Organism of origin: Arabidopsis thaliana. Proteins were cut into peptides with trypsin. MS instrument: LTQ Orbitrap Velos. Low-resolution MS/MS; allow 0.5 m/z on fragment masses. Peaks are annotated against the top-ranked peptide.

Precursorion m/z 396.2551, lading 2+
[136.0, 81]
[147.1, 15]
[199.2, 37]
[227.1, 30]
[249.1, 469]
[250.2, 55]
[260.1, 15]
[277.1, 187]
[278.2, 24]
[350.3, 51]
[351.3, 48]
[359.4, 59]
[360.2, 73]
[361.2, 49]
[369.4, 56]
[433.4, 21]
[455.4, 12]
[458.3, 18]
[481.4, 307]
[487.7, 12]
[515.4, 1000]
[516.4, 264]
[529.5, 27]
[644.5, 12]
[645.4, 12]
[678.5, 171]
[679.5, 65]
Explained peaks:
515.4,y5
249.1,a2
516.4,y5 isotope
277.1,b2
678.5,y6
136.0,immonium Y
679.5,y6 isotope
359.4,y3
433.4,b4
147.1,y1
645.4,b6
Candidates, best first:
  LYGVVLK (prob. 0.99)
Modifications: none
Formula: C39H66N8O9
Calculated monoisotopic mass: 790.4953 Da
Precursor neutral mass: 790.496 Da
Residues the ladder does not order: G3-V4, V5-L6